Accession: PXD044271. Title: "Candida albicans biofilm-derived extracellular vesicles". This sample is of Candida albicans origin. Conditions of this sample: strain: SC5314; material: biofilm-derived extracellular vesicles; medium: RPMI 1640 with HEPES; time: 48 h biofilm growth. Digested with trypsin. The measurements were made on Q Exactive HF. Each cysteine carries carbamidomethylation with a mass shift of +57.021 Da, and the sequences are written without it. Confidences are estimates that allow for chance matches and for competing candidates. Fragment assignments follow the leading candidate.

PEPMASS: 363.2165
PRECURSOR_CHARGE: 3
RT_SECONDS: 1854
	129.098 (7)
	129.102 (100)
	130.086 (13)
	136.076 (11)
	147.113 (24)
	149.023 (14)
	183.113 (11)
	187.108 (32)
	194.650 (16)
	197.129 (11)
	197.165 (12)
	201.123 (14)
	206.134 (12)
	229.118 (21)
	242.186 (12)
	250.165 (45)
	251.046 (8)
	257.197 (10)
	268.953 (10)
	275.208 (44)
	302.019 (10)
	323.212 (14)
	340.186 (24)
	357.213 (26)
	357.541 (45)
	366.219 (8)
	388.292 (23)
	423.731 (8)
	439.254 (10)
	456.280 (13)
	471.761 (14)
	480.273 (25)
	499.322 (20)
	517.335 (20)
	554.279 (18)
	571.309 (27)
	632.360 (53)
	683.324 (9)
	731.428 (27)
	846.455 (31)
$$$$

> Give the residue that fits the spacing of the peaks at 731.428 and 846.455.
Spacing 115.027 -> aspartate (D), residue mass 115.027.

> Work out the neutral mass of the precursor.
The value is 1086.628 Da, the product of (m/z − 1.00728) and 3.

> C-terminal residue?
Lysine [K].

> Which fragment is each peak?
147.11 (y1 +K), 275.21 (y2 +K), 388.29 (y3 +I), 194.65 (y3^2), 517.34 (y4 +E), 632.36 (y5 +D), 731.43 (y6 +V), 366.22 (y6^2), 846.46 (y7 +D), 423.73 (y7^2), 480.27 (y8^2 +L), 242.19 (b2 +KL), 357.21 (b3 +D), 456.28 (b4 +V), 571.31 (b5 +D), 129.10 (y1-H2O), 130.09 (y1-NH3), 257.20 (y2-H2O), 499.32 (y4-H2O), 250.17 (y4-H2O^2), 471.76 (y8-NH3^2), 340.19 (b3-NH3), 439.25 (b4-NH3), 554.28 (b5-NH3), 683.32 (b6-NH3), 357.54 (p-NH3^3), 201.12 (internal-LD-CO), 229.12 (internal-LD)

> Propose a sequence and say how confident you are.
KLDVDEIKK (very strong, 99%)

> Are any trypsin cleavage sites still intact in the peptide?
Number missed: 2, directly after K1 and K8.